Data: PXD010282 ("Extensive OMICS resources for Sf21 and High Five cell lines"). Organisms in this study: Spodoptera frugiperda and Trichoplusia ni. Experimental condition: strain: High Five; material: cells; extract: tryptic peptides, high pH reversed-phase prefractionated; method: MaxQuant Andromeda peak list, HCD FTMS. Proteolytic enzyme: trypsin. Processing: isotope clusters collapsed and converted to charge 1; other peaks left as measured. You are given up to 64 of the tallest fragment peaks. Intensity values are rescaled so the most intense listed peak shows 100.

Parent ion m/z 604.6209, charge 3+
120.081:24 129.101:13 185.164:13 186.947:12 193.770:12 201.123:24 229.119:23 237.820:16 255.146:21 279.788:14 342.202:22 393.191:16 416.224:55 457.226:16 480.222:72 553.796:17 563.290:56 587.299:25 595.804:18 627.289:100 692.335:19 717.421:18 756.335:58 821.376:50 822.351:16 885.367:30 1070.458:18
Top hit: LDILDTAGQEEFSAM[Oxidation]R (99%)
Molecular formula: C76H122N20O29S | Theoretical neutral mass: 1810.8407 Da | Error: +0.1 ppm | Matched intensity: 75% | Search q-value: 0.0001 | Stretches of unproven order: L1-D2, L4-A7, G8-Q9, A14-R16
Annotation:
- 120.081: imm. F
- 201.123: a2
- 229.119: b2
- 342.202: b3
- 393.191: y3
- 416.224: y4-CH4SO
- 457.226: internal DILD
- 480.222: y4
- 563.290: y5-CH4SO
- 627.289: y5
- 692.335: y6-CH4SO
- 756.335: y6
- 821.376: y7-CH4SO
- 885.367: y7
- 1070.458: y9